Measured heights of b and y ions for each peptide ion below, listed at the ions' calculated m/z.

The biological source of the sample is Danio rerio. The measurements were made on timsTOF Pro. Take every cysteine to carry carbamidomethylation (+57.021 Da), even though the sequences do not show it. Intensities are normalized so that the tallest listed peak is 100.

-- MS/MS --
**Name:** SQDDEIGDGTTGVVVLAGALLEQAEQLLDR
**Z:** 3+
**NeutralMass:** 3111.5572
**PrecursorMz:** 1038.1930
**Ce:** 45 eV
peak,m/z,norm. int.,Annotation
1,290.146,36,y2
2,331.125,5,b3
3,403.230,31,y3
4,446.152,36,b4
5,486.759,47,y8^2+
6,516.314,64,y4
7,551.280,29,y9^2+
8,575.194,51,b5
9,607.822,31,y10^2+
10,644.373,64,y5
11,664.364,16,y11^2+
12,688.278,57,b6
13,728.394,30,y13^2+
14,745.300,30,b7
15,763.912,47,y14^2+
16,773.415,38,y6
17,820.454,11,y15^2+
18,844.452,100,y7
19,860.327,14,b8
20,869.989,38,y16^2+
21,917.348,6,b9
22,919.523,15,y17^2+
23,972.511,60,y8
24,1018.396,31,b10
25,1048.092,25,y20^2+
26,1098.615,20,y21^2+
27,1101.553,85,y9
28,1119.444,18,b11
29,1176.465,25,b12
30,1184.640,10,y23^2+
31,1213.150,9,y24^2+
32,1214.638,12,y10
33,1269.692,16,y25^2+
34,1275.534,25,b13
35,1327.722,5,y11
36,1374.602,22,b14
37,1398.759,11,y12
38,1455.780,21,y13
39,1473.670,21,b15
40,1526.817,5,y14
41,1657.792,11,b17

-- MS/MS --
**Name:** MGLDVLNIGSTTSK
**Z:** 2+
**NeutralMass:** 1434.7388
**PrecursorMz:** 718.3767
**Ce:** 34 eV
peak,m/z,norm. int.,Annotation
1,302.153,58,b3
2,335.193,20,y3
3,417.180,59,b4
4,436.240,22,y4
5,516.249,25,b5
6,523.272,20,y5
7,580.294,57,y6
8,629.333,41,b6
9,693.378,46,y7
10,743.376,63,b7
11,807.421,100,y8
12,856.460,10,b8
13,920.505,89,y9
14,1019.573,24,y10
15,1134.600,35,y11
16,1247.684,20,y12
17,1304.706,30,y13

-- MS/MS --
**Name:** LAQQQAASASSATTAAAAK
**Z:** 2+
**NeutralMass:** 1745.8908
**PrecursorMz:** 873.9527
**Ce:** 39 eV
peak,m/z,norm. int.,Annotation
1,289.187,53,y3
2,313.187,86,b3
3,360.224,100,y4
4,431.261,29,y5
5,441.246,89,b4
6,532.309,47,y6
7,569.304,69,b5
8,633.357,29,y7
9,640.341,59,b6
10,704.394,42,y8
11,711.378,62,b7
12,791.426,32,y9
13,798.410,58,b8
14,869.448,18,b9
15,878.458,55,y10
16,949.495,53,y11
17,956.480,24,b10
18,1036.527,25,y12
19,1043.512,9,b11
20,1107.564,35,y13
21,1178.601,50,y14
22,1306.660,9,y15
23,1387.681,9,b15

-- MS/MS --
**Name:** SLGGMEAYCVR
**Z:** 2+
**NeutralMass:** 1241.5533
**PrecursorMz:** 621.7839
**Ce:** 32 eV
peak,m/z,norm. int.,Annotation
1,201.123,76,b2
2,258.145,17,b3
3,274.187,44,y2
4,315.166,45,b4
5,434.218,44,y3
6,446.207,8,b5
7,575.249,37,b6
8,597.281,100,y4
9,646.286,17,b7
10,668.318,78,y5
11,797.361,45,y6
12,928.402,13,y7
13,985.423,28,y8
14,1042.444,41,y9

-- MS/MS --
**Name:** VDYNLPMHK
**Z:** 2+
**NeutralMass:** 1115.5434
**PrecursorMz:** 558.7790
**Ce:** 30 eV
peak,m/z,norm. int.,Annotation
1,215.103,5,b2
2,284.172,19,y2
3,378.166,13,b3
4,415.212,14,y3
5,492.209,20,b4
6,512.265,100,y4
7,605.293,7,b5
8,625.349,52,y5
9,702.346,6,b6
10,739.392,44,y6
11,833.386,1,b7
12,902.455,50,y7
13,970.445,3,b8
14,1017.482,37,y8

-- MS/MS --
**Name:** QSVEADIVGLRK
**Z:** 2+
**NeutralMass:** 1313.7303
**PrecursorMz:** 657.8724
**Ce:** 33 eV
peak,m/z,norm. int.,Annotation
1,216.098,39,b2
2,303.214,36,y2
3,315.166,57,b3
4,416.298,43,y3
5,444.209,20,b4
6,473.319,100,y4
7,515.246,21,b5
8,572.388,73,y5
9,630.273,24,b6
10,685.472,7,y6
11,800.499,17,y7
12,871.536,7,y8
13,1000.579,33,y9
14,1099.647,15,y10
15,1168.632,34,b11
16,1186.679,20,y11

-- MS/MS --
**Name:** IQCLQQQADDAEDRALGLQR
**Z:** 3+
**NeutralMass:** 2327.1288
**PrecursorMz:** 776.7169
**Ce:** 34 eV
peak,m/z,norm. int.,Annotation
1,242.150,47,b2
2,402.181,72,b3
3,407.256,51,y7^2+
4,464.770,40,y8^2+
5,473.283,31,y4
6,515.265,32,b4
7,529.291,34,y9^2+
8,564.810,28,y10^2+
9,586.367,29,y5
10,622.323,33,y11^2+
11,643.323,18,b5
12,657.404,9,y6
13,679.837,46,y12^2+
14,715.355,28,y13^2+
15,771.382,72,b6
16,779.384,73,y14^2+
17,813.505,18,y7
18,843.414,39,y15^2+
19,899.440,43,b7
20,907.443,100,y16^2+
21,928.434,28,b16^2+
22,928.532,25,y8
23,963.985,68,y17^2+
24,970.477,7,b8
25,1044.000,81,y18^2+
26,1108.030,10,y19^2+
27,1128.612,16,y10

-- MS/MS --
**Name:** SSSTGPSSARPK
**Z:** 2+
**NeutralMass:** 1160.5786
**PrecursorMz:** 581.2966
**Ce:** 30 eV
peak,m/z,norm. int.,Annotation
1,244.166,71,y2
2,262.103,31,b3
3,363.151,100,b4
4,400.267,23,y3
5,420.173,60,b5
6,471.304,75,y4
7,558.336,81,y5
8,645.368,58,y6
9,742.421,99,y7
10,799.442,88,y8
11,900.490,36,y9
12,918.428,51,b10
13,987.522,44,y10

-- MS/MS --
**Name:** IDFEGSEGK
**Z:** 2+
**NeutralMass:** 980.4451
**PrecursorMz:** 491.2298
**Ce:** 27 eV
peak,m/z,norm. int.,Annotation
1,204.134,43,y2
2,229.118,28,b2
3,333.177,34,y3
4,376.187,26,b3
5,420.209,100,y4
6,477.230,43,y5
7,606.273,40,y6
8,753.341,91,y7
9,868.368,44,y8

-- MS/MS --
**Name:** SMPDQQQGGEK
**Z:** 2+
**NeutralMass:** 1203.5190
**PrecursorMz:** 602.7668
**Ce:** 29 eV
peak,m/z,norm. int.,Annotation
1,276.155,26,y2
2,333.177,20,y3
3,390.198,39,y4
4,518.257,41,y5
5,559.218,5,b5
6,646.315,21,y6
7,774.374,32,y7
8,872.357,14,b8
9,889.401,13,y8
10,986.454,100,y9

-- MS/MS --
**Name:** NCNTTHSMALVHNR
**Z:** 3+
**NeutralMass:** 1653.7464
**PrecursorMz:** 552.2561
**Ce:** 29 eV
peak,m/z,norm. int.,Annotation
1,263.148,17,y4^2+
2,275.081,24,b2
3,289.162,46,y2
4,319.690,23,y5^2+
5,355.209,8,y6^2+
6,389.124,7,b3
7,408.159,19,b7^2+
8,420.729,12,y7^2+
9,426.221,100,y3
10,464.245,20,y8^2+
11,473.679,10,b8^2+
12,490.171,12,b4
13,509.197,13,b9^2+
14,525.289,40,y4
15,532.775,24,y9^2+
16,583.298,17,y10^2+
17,591.219,11,b5
18,633.822,13,y11^2+
19,638.373,26,y5
20,683.803,18,b12^2+
21,690.844,26,y12^2+
22,709.410,6,y6
23,728.278,6,b6
24,740.825,11,b13^2+
25,770.859,16,y13^2+
26,815.310,3,b7
27,840.451,17,y7
28,927.483,14,y8
29,946.351,9,b8
30,1017.388,13,b9
31,1064.542,10,y9

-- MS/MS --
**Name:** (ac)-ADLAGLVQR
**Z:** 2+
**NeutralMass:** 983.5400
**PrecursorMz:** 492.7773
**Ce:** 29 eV
peak,m/z,norm. int.,Annotation
1,229.082,25,b2
2,303.178,58,y2
3,342.166,100,b3
4,402.246,71,y3
5,413.203,37,b4
6,470.225,13,b5
7,515.330,34,y4
8,572.352,8,y5
9,583.309,52,b6
10,643.389,66,y6
11,756.473,37,y7
12,871.500,39,y8